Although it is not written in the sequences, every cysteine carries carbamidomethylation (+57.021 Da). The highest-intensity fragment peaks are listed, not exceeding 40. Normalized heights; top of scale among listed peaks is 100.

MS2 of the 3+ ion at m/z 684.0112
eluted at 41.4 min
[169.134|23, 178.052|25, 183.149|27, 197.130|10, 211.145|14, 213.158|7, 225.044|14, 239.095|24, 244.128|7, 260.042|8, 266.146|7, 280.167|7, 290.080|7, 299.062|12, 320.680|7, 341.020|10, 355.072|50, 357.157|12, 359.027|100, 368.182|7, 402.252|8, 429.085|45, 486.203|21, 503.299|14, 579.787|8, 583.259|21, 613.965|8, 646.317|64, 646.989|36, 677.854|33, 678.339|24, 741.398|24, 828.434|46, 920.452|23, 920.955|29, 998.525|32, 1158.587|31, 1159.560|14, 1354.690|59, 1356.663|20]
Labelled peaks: 183.149 a2, 211.145 b2, 320.680 y6++, 357.157 int. PVC, 402.252 y4, 486.203 int. PVCE, 503.299 y5, 579.787 y11++, 583.259 int. PPVCE, 613.965 y17+++, 646.317 y18+++, 677.854 y13++, 678.339 p-NH3+++, 741.398 y7, 828.434 y8, 920.452 y17++, 920.955 y17++ 13C, 998.525 y10, 1158.587 y11, 1354.690 y13
Proposed sequence: LPPVCEPVCGLSTHTIGGR
Probability correct: 99%
Also possible: none found
PTMs: only the fixed ones
Formula: C87H144N26O27S2
Theoretical neutral mass: 2049.0136 Da
Intensity explained: 54%
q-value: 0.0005
Precursor neutral mass: 2049.012 Da
Stretches of unproven order: P3-E6, P7-V8, G10-L11, I16-R19

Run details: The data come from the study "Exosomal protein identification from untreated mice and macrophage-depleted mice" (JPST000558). Taxonomy: Mus musculus. Exosomes isolated from mouse plasma; proteomic LC-MS/MS on a Q Exactive. The enzyme used for digestion was trypsin. Instrument for these spectra: Q Exactive.